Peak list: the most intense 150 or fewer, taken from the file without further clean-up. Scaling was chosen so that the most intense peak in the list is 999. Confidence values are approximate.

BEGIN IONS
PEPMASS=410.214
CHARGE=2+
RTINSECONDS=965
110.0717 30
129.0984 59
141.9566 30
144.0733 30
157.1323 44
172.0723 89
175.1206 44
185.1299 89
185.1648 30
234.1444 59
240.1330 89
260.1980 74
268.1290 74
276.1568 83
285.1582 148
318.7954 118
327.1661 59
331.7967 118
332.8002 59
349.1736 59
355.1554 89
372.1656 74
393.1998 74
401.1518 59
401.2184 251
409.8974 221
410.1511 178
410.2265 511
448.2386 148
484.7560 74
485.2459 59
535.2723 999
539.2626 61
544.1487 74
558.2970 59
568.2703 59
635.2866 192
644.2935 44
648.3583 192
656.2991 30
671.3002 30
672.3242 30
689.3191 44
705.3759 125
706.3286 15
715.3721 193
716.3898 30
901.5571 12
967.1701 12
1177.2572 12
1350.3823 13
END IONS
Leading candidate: NGLSVDSK 0.99
Chemical formula: C33H58N10O14
Calculated monoisotopic mass: 818.4134 Da
Matched intensity: 39%
Backbone bonds with an ion: 6 of 7
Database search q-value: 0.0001
From protein: Fimbrin-5 like (CEY00_Acc13604, A0A2R6QWI0)
Species: Actinidia chinensis
Interpreted peaks:
b2	172.0723
y2	234.1444
b3-NH3	268.1290
b3	285.1582
y3	349.1736
b4-NH3	355.1554
y4	448.2386
y5	535.2723
b6-H2O	568.2703
y6	648.3583
b7-NH3	656.2991
y7	705.3759

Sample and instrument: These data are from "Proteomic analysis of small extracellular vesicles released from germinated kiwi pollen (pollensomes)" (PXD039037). The biological material was derived from Actinidia chinensis. The sample: material: extracellular vesicles from pollen; treatment: germinated pollen; medium: germination medium (10% sucrose, boric acid, calcium nitrate). Proteins were subjected to digestion with trypsin. Spectrometer: TripleTOF 6600.